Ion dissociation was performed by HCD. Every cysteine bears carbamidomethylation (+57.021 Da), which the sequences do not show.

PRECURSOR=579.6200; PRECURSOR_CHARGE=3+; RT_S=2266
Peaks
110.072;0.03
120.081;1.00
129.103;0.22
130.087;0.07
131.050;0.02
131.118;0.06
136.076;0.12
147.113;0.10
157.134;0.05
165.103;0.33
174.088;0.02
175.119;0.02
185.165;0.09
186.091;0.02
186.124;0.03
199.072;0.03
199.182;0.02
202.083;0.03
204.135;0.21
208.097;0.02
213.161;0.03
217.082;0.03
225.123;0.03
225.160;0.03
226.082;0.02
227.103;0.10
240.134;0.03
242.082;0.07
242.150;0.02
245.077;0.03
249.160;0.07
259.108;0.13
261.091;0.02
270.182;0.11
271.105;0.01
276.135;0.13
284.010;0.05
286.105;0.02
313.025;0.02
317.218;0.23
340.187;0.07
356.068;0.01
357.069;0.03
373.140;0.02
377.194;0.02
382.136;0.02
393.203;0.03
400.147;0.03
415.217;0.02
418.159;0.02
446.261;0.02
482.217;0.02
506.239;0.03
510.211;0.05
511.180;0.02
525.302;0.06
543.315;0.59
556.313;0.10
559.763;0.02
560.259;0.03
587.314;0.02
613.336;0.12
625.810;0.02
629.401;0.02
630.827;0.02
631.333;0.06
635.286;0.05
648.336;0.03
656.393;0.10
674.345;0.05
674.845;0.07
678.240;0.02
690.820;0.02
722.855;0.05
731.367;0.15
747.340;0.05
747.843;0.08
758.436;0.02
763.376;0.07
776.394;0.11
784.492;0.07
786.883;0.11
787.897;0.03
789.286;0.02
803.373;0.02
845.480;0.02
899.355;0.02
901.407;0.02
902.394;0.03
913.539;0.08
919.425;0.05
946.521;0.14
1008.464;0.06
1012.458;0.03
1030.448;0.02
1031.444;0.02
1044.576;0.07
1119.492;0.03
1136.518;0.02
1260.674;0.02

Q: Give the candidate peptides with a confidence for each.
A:
* FQNSSEMEKIPEIGK (highly likely, 90%)

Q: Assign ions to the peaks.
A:
ion	m/z
imm(F)	120.081
y1-H2O	129.103
y1-NH3	130.087
y1	147.113
NS-CO internal	174.088
y2-H2O	186.124
SE-H2O internal	199.072
NS internal	202.083
y2	204.135
SE internal	217.082
PE internal	227.103
b2-NH3	259.108
EM internal	261.091
b2	276.135
y3	317.218
IPE internal	340.187
NSSE internal	418.159
y4	446.261
y5-H2O	525.302
y5	543.315
y10^2	587.314
y11^2	630.827
y6	656.393
y12^2	674.345
y12^2+i	674.845
y13-NH3^2	722.855
y13^2	731.367
y7	784.492
y8	913.539
y9	1044.576